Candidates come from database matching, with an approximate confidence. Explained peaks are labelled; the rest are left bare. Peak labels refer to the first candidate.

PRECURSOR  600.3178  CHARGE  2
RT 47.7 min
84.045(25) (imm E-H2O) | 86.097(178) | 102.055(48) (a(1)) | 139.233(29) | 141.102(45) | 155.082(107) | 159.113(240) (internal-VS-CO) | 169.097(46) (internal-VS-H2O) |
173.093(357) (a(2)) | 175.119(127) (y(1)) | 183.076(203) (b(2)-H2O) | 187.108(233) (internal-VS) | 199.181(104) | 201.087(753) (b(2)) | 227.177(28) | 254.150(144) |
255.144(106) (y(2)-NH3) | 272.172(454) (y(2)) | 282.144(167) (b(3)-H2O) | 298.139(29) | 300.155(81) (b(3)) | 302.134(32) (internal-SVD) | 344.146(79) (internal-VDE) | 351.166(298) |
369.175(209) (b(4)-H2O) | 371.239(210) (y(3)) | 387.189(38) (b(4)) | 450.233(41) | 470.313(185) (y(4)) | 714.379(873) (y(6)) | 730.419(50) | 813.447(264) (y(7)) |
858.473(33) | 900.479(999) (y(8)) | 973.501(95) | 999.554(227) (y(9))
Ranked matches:
1. EAVSVDEVVPR, probability 99%
Theoretical neutral mass: 1198.6194 Da
Observed mass: 1198.621 Da
Residues the ladder does not order: E1-A2, D6-E7

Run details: The material is from Microbacterium sp. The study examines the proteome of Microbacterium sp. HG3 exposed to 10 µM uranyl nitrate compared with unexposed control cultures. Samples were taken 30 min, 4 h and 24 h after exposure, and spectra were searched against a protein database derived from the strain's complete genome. Conditions of this sample: strain: HG3. Digested with trypsin. For these measurements the instrument was Q Exactive HF.